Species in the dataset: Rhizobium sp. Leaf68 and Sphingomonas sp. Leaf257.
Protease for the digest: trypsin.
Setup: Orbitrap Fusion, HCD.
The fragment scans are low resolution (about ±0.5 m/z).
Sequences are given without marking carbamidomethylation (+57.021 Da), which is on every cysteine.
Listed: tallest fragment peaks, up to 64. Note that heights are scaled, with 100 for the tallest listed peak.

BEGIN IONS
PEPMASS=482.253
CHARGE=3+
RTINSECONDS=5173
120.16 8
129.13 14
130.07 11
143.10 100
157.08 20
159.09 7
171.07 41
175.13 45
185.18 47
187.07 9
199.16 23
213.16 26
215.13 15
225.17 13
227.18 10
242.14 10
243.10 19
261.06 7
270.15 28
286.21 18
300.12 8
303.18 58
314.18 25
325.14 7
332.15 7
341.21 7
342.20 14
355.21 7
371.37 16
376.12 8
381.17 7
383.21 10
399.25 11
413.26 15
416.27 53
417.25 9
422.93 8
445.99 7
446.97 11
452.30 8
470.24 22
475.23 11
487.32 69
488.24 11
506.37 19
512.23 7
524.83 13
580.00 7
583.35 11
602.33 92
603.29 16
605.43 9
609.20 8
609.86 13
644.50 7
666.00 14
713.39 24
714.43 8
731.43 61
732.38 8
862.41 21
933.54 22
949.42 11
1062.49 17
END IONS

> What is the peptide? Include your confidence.
GIVIEAMEDAIQR
Probability correct: 99%

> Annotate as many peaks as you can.
175.13: y1 | 303.18: y2 | 416.27: y3 | 487.32: y4 | 602.33: y5 | 731.43: y6 | 862.41: y7 | 933.54: y8 | 1062.49: y9 | 171.07: b2 | 270.15: b3 | 383.21: b4 | 512.23: b5 | 583.35: b6 | 157.08: y1-H2O | 399.25: y3-NH3 | 470.24: y4-NH3 | 713.39: y6-H2O | 413.26: b8-H2O(2+) | 506.37: b10-H2O(2+) | 143.10: a2 | 242.14: a3 | 355.21: a4 | 417.25: y3 M+1 | 488.24: y4 M+1 | 603.29: y5 M+1 | 732.38: y6 M+1

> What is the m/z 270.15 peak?
m/z 270.15 is due to b3, that is, the first 3 residues (GIV), charge 1+.

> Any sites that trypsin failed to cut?
Zero.